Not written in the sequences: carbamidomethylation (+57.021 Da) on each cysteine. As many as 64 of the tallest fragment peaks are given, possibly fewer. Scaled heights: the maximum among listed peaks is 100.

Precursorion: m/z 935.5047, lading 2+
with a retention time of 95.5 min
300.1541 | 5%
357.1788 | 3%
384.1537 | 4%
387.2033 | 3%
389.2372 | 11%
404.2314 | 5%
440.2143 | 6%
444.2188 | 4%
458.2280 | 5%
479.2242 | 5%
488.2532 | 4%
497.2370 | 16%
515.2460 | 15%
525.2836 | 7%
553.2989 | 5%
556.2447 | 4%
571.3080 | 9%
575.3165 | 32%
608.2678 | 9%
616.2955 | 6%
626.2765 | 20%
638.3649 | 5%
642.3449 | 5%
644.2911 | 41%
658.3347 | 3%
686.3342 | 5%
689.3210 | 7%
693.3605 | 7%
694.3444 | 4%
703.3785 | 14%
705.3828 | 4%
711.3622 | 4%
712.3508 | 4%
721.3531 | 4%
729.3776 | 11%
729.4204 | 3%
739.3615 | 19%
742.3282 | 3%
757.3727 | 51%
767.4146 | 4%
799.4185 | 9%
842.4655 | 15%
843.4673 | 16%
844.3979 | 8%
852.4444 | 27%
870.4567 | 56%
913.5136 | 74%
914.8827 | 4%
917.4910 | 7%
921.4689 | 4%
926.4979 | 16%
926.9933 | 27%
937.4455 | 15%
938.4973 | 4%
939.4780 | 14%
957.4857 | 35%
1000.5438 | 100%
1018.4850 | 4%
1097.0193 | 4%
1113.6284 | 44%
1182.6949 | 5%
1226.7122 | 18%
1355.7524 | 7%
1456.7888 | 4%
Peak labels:
- 300.15: b3
- 357.18: b4
- 497.24: b6-H2O
- 515.25: b6
- 525.28: int. PLQW
- 616.30: a7
- 626.28: b7-H2O
- 638.36: int. PLQWL
- 644.29: b7
- 729.38: a8
- 739.36: b8-H2O
- 757.37: b8
- 842.47: y15++
- 852.44: b9-H2O
- 870.46: b9
- 926.50: p-H2O++
- 926.99: p-NH3++
- 1000.54: y8
- 1113.63: y9
- 1226.71: y10
- 1355.75: y11
- 1456.79: y12
Peptide matches:
#1 ADLGGTELLTPLQWLDK [secure]
Modifications: none
Bonds covered: 8 of 16
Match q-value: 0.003
Protein: VWFA domain-containing protein (BJG266_LOCUS21943, A0A814I9J8)

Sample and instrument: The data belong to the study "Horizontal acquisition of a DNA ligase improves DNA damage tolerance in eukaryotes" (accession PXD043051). Species of origin: Adineta vaga. Experimental condition: material: whole animal soluble protein extract. enzyme=trypsin. Tandem mass spectra were obtained on timsTOF Pro.